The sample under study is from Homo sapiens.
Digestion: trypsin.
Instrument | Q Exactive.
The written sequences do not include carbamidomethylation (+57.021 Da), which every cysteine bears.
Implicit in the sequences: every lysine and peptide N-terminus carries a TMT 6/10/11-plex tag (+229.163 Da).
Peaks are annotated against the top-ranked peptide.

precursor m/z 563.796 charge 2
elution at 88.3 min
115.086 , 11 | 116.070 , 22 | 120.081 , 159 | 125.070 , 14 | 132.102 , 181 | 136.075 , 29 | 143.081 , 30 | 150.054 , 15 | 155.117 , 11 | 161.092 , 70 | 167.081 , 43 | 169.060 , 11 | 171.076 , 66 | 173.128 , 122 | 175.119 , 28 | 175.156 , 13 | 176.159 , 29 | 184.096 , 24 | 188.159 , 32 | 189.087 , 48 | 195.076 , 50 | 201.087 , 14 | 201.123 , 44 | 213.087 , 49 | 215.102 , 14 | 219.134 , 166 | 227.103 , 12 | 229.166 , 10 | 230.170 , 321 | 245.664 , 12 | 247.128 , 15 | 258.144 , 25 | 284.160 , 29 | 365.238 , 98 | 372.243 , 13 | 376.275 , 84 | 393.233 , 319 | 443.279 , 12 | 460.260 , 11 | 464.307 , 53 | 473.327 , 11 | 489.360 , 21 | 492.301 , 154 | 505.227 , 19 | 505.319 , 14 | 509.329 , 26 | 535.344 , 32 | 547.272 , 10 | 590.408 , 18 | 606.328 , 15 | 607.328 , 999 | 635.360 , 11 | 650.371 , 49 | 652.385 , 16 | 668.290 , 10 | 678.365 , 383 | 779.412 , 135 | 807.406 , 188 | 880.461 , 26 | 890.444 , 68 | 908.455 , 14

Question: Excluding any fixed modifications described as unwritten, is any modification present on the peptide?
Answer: No, nothing to report.

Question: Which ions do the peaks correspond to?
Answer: y1 (132.10); y2 (219.13); b1 (393.23); b2 (492.30); b3 (607.33); b4 (678.37); b5 (807.41); b6 (908.46); y2-H2O (201.12); b6-H2O (890.44); a1 (365.24); a2 (464.31); a4 (650.37); a5 (779.41); a6 (880.46); int TS-CO (161.09); int TS-H2O (171.08); int TS (189.09); int AE (201.09); int VD (215.10); immonium Y (136.08); intact tag (230.17)

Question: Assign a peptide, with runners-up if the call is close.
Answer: YVDAETSL
P(correct): 99%
Also possible: nothing close

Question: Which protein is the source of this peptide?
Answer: Sodium bicarbonate cotransporter 3 (SLC4A7, Q9Y6M7), residues 1207 to 1214.

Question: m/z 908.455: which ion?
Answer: m/z 908.455 is assigned as b6, that is, the first 6 residues (YVDAET), charge 1+.

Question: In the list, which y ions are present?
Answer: y1 and y2.